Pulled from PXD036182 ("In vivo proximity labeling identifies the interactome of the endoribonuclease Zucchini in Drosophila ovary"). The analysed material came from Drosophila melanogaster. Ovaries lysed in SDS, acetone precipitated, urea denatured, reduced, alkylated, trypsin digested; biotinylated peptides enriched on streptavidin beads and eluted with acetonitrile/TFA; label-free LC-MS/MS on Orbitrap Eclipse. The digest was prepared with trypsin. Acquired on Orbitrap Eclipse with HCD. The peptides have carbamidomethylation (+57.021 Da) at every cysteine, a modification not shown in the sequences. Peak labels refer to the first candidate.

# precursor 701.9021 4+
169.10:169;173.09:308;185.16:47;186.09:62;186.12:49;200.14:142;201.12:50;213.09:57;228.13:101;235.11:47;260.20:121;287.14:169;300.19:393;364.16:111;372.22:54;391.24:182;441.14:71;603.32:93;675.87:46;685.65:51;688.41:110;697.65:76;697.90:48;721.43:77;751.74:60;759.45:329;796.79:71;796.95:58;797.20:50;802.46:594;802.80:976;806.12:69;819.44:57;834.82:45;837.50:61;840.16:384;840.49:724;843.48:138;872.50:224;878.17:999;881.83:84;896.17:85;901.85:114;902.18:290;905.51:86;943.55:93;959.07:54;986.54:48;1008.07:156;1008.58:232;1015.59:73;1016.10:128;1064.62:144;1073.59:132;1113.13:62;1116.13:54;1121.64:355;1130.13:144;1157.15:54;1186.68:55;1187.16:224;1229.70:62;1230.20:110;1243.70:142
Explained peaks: 260.20 y2 +LK | 391.24 y3 +M | 603.32 y5 +PD | 688.41 y17+++ | 721.43 y18+++ +V | 759.45 y19+++ +N | 802.46 y20+++ +E | 840.16 y21+++ +L | 878.17 y22+++ +N | 901.85 y23+++ +A | 173.09 b2 +TA | 287.14 b3 +N | 697.65 precursor-NH3++++ | 697.90 precursor-NH3++++ iso1 | 802.80 y20+++ iso1 | 840.49 y21+++ iso1 | 902.18 y23+++ iso1
Putative peptide: TANLENVYIRGSKIRFLILPDMLK - high
Modifications: none; Molecular formula: C128H214N34O34S; Theoretical neutral mass: 2803.5782 Da; Precursor error: +0.4 ppm; Explained intensity: 54%; Backbone bonds with an ion: 10 of 23; From protein: Small nuclear ribonucleoprotein Sm D3 (SmD3, O44437); Residues: 55-78; Neutral mass: 2803.579 Da; Stretches of unproven order: Y8-L19, P20-D21, L23-K24